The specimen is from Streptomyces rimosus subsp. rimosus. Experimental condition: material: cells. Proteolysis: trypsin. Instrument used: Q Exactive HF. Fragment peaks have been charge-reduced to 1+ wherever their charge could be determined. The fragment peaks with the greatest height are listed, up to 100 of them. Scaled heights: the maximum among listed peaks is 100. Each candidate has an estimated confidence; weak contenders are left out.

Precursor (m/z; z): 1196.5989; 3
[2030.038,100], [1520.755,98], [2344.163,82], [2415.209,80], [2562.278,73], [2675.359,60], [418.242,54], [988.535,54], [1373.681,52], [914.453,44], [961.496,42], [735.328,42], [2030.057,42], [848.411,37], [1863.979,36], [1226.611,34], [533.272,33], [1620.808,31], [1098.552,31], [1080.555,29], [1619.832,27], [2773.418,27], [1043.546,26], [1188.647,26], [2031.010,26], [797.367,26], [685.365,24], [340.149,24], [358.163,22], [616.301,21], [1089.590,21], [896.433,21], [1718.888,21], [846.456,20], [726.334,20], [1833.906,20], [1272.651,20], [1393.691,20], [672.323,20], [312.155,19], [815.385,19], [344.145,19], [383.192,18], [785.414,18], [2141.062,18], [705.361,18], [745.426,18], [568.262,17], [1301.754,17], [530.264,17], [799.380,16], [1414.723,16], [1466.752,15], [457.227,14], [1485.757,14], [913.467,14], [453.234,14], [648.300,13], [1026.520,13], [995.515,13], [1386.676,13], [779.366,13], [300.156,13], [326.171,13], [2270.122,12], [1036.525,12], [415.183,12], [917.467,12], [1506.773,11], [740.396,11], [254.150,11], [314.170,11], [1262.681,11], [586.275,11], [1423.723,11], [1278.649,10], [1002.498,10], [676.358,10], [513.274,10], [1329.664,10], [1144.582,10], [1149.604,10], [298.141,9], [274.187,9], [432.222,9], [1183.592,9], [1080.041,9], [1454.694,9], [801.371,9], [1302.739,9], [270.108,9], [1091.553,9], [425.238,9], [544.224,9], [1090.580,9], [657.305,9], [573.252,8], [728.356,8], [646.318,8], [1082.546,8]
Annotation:
685.37,y7
913.47,y9 +PM
457.23,y9^2
513.27,b4
2675.36,b29
799.38,y8-17
896.43,y9-17
Ranked matches: {"VWVQPAAGDAGTALGGALLLSADGGEEPAPMPGADLGR": "60%", "anything else": "40%"}
Precursor neutral mass: 3586.775 Da